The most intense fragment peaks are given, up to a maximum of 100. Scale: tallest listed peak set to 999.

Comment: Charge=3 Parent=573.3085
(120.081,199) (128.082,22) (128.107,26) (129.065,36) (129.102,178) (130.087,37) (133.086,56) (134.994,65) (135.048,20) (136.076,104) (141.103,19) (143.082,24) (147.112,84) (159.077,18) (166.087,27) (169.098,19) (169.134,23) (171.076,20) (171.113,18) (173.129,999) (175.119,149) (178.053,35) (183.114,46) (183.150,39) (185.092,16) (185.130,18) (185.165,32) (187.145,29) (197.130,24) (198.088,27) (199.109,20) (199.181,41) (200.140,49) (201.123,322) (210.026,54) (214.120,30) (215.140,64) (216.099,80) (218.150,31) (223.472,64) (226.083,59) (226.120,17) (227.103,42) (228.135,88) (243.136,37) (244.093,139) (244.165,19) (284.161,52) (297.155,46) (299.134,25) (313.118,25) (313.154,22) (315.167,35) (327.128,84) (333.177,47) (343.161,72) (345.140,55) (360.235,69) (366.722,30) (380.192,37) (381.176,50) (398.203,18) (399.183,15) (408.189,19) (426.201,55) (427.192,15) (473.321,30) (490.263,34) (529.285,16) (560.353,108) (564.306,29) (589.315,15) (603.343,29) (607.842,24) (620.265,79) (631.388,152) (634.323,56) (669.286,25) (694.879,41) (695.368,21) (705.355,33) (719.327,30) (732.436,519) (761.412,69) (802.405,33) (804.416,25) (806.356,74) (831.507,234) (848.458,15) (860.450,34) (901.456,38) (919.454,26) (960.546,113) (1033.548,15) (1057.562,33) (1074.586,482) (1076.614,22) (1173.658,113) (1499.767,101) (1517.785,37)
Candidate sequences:
#1 SLENTVNEVTASIGKR, probability 99%
Modified residues: none
Chemical formula: C71H124N22O27
Explained intensity: 61%
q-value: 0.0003
Protein: Glycogen [starch] synthase isoform 1 (GSY1, P23337)
Residues: 377-392
Protein's organism: Saccharomyces cerevisiae
Residues the ladder does not order: S1-L2, N4-T5, G14-K15
Fragment assignments: 159.077 is internal AS, 171.113 is internal IG, 173.129 is a2, 175.119 is y1, 183.114 is b2-H2O, 198.088 is internal NT-H2O, 201.123 is b2, 214.120 is internal VN, 215.140 is internal LE-CO, 216.099 is internal NT, 226.083 is internal EN-H2O, 243.136 is internal LE, 244.093 is internal EN, 297.155 is internal NTV-H2O, 315.167 is internal NTV, 327.128 is internal ENT-H2O, 343.161 is internal VNE, 345.140 is internal ENT, 360.235 is y3, 366.722 is y7^2, 426.201 is b4-H2O, 473.321 is y4, 529.285 is y10-NH3^2, 560.353 is y5, 631.388 is y6, 694.879 is y13^2, 732.436 is y7, 831.507 is y8, 960.546 is y9, 1057.562 is y10-NH3, 1074.586 is y10, 1173.658 is y11, 1517.785 is y14

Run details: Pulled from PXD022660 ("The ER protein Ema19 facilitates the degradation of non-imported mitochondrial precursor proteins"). Species listed for the study: Chlamydomonas reinhardtii and Saccharomyces cerevisiae. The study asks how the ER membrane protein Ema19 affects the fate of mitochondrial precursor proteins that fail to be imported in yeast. Recorded for this sample: material: cell lysate; medium: full medium with 2% glucose; extract: GFP-Trap co-immunoprecipitation, on-bead tryptic digest. The proteins underwent trypsin digestion. The mass spectrometer was Q Exactive HF. Processing: isotope clusters collapsed and converted to charge 1; other peaks left as measured.